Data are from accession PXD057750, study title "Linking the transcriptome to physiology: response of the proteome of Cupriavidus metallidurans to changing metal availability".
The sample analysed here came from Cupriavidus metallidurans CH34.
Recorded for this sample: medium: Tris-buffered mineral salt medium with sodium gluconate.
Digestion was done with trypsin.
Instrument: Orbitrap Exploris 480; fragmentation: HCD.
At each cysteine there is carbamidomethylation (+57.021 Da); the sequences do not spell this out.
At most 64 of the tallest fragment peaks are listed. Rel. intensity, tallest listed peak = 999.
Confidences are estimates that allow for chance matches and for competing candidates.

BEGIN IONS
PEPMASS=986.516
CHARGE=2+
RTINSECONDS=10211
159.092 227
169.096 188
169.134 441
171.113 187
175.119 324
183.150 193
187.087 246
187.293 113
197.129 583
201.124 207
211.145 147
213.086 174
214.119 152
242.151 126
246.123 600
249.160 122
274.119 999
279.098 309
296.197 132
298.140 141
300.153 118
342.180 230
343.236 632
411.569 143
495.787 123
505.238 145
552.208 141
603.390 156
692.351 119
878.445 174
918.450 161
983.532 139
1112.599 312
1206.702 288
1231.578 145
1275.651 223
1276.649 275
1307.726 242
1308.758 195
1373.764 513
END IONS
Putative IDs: {"SWYDLTSQAFAVFLPVK": "90%"}
Modifications: none; Backbone bonds with an ion: 6 of 16; Neutral mass: 1971.017 Da
What each peak is: 159.092 immonium W; 246.123 a2; 274.119 b2; 343.236 y3; 552.208 b4; 603.390 y5; 1206.702 y11; 1307.726 y12